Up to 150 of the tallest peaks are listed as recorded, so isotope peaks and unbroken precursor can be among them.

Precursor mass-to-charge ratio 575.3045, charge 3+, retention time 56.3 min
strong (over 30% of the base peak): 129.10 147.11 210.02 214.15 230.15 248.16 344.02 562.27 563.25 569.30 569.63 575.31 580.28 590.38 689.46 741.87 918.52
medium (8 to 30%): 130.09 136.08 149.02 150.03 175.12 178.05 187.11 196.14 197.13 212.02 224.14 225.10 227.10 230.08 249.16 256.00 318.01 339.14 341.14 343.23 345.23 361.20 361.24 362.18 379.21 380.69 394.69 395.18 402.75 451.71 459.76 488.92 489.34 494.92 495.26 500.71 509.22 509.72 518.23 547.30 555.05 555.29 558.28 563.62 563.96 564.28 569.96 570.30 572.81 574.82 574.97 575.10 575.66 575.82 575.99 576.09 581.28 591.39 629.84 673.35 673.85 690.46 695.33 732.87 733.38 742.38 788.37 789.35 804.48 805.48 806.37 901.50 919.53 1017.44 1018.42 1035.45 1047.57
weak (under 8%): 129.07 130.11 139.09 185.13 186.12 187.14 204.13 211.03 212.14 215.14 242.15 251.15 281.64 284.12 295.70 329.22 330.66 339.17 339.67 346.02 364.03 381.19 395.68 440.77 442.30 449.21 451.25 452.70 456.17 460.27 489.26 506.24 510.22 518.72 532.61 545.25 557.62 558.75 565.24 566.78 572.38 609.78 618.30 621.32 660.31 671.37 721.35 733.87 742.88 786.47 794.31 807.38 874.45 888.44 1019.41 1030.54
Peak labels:
129.10,y1-H2O
590.38,y5
563.25,b6-NH3
569.63,precursor-NH3+++
569.30,precursor-H2O+++
580.28,b6
689.46,y6
248.16,y2
147.11,y1
741.87,y14++
918.52,y8
230.15,y2-H2O
562.27,b6-H2O
214.15,a2
569.96,precursor-NH3+++ iso1
130.09,y1-NH3
673.35,y13++
361.24,y3
509.22,b10-H2O++
789.35,b8-NH3
742.38,y14++ iso1
379.21,b3
804.48,y7
509.72,b10-NH3++
591.39,y5 iso1
572.81,y10++
459.76,y8++
224.14,b2-H2O
394.69,b8-H2O++
1018.42,b10-NH3
806.37,b8
489.34,y4
362.18,b3-NH3
343.23,y3-H2O
197.13,int. IT-H2O
788.37,b8-H2O
629.84,y12++
919.53,y8 iso1
518.23,b10++
805.48,y7 iso1
361.20,b3-H2O
225.10,int. HS
339.14,int. HSGG
733.38,y14-NH3++
673.85,y13++ iso1
495.26,y14+++ iso1
230.08,int. ND
1035.45,b10
494.92,y14+++
395.18,b8-NH3++
901.50,y8-NH3
345.23,y6++
570.30,precursor-NH3+++ iso2
581.28,b6 iso1
732.87,y14-H2O++
1047.57,y9
690.46,y6 iso1
341.14,int. PEN
451.71,b9-H2O++
227.10,int. PE
1017.44,b10-H2O
402.75,y7++
660.31,b7-NH3
242.15,b2
339.17,b7++
1030.54,y9-NH3
187.14,int. IT-CO
786.47,y7-H2O
339.67,b7++ iso1
572.38,y5-H2O
281.64,b6-H2O++
329.22,int. VTK
460.27,y8++ iso1
518.72,b10++ iso1
506.24,b5-NH3
609.78,b12-NH3++
456.17,int. PEND
449.21,b4-NH3
621.32,y12-NH3++
284.12,int. GPE
130.11,y1-H2O iso1
215.14,int. IT
395.68,b8-NH3++ iso1
330.66,b7-NH3++
742.88,y14++ iso2
251.15,int. LH
558.75,b11-H2O++
442.30,int. VTKI
451.25,y8-NH3++
295.70,y5++
807.38,b8 iso1
Rank 1: QLHSGGPENDVTKITK (very strong)
Chemical formula: C73H122N22O26; Precursor error: +0.9 ppm; Bond coverage: 13 of 15; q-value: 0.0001; Protein match: Small kinetochore-associated protein (KNSTRN, Q9Y448); Residues: 125-140; Neutral mass: 1722.892 Da; Order not fixed by the main ion series: Q1-L2

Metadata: Organisms in this study: Homo sapiens and Mus musculus. The digestion used trypsin. Mass spectrometer: Q Exactive.